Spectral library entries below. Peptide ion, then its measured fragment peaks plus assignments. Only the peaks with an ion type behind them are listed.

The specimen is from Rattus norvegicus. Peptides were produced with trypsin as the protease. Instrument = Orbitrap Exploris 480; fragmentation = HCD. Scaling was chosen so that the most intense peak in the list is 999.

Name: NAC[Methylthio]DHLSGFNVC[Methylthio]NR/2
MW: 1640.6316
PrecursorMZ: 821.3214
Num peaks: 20
110.071 333 Imm-H
120.080 183 Imm-F
158.092 139 a2
175.119 172 y1
186.087 171 b2
559.175 140 a5
587.169 311 b5
596.770 249 y10^2+
651.272 90 y5
672.258 129 a6
700.246 206 b6
728.792 170 y12^2+
764.305 121 y13^2+
812.310 151 prec-18^2+
812.809 317 prec-17^2+
855.364 315 y7
942.391 999 y8
1055.478 468 y9
1192.547 188 y10
1307.572 110 y11
Confidence: very strong, 99%

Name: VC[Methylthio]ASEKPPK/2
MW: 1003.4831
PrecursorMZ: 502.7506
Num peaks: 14
129.102 159 y1-18
147.113 115 y1
221.078 706 a2
244.166 124 y2
249.072 354 b2
320.110 76 b3
341.218 999 y3
378.717 147 y7^2+
444.213 43 y8-18^2+
453.214 288 y8^2+
469.315 96 y4
685.389 399 y6
756.425 651 y7
905.423 478 y8
Confidence: very strong, 99%

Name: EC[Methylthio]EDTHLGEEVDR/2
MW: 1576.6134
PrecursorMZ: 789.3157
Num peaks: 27
110.071 175 Imm-H
175.119 300 y1
239.112 40 int TH
251.049 62 a2
279.045 75 b2
290.144 49 y2
389.211 62 y3
477.734 208 y8^2+
518.251 86 y4
528.259 234 y9^2+
585.767 117 y10^2+
641.286 53 y11-18^2+
650.289 110 y11^2+
704.321 999 y6
743.212 164 b6-18
761.218 209 b6
780.306 893 prec-18^2+
817.403 571 y7
846.305 89 a7
856.276 55 b7-18
874.313 148 b7
913.313 39 b8-18
954.463 289 y8
1055.497 131 y9
1170.521 119 y10
1299.563 61 y11
1403.509 83 b12
Confidence: very strong, 99%

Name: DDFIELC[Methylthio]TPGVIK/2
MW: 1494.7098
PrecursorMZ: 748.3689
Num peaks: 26
120.081 999 Imm-F
129.102 63 y1-18
130.087 37 y1-17
147.113 95 y1
155.082 38 int PG
157.098 48 int GV
213.161 42 int VI
215.139 38 int IE-28
231.062 127 b2
233.165 132 int FI-28
243.136 55 int IE
254.151 38 int PGV
260.196 74 y2
261.159 125 int FI
350.136 49 a3
378.130 382 b3
491.211 73 b4
513.340 244 y5
614.388 76 y6
620.256 60 b5
763.385 260 y7
876.467 235 y8
987.494 54 y9-18
988.481 56 y9-17
1005.511 470 y9
1118.595 136 y10
Confidence: very strong, 99%